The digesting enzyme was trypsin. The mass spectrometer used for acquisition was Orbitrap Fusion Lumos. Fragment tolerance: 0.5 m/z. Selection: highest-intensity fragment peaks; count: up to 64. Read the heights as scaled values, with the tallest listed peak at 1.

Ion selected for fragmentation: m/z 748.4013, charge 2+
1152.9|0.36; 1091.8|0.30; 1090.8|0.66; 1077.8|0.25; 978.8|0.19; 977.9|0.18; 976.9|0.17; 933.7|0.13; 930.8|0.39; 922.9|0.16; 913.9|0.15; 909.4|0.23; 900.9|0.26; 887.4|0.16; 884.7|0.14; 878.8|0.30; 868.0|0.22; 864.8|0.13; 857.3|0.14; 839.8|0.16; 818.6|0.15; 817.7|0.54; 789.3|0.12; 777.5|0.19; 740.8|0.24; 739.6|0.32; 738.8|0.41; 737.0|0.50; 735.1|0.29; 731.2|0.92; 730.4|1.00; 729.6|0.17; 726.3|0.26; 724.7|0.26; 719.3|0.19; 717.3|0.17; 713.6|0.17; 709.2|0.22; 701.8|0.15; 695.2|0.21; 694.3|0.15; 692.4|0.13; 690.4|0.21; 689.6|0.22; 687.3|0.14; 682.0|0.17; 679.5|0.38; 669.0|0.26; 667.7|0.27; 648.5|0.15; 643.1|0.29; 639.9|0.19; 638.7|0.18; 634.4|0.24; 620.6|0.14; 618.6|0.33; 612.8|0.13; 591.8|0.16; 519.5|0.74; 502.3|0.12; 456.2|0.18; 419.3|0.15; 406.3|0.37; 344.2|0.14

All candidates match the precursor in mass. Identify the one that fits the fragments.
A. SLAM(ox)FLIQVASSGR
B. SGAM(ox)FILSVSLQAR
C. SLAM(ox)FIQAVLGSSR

C. The matched b and y ions number 9 for A, 1 for B and 14 for C.

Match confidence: 99%
Labelled peaks: [(406.3, "y4"), (519.5, "y5"), (618.6, "y6"), (689.6, "y7"), (817.7, "y8"), (930.8, "y9"), (1077.8, "y10"), (648.5, "y12^2"), (419.3, "b4"), (679.5, "b6"), (878.8, "b8"), (1090.8, "b10"), (818.6, "y8 13C"), (1091.8, "b10 13C")]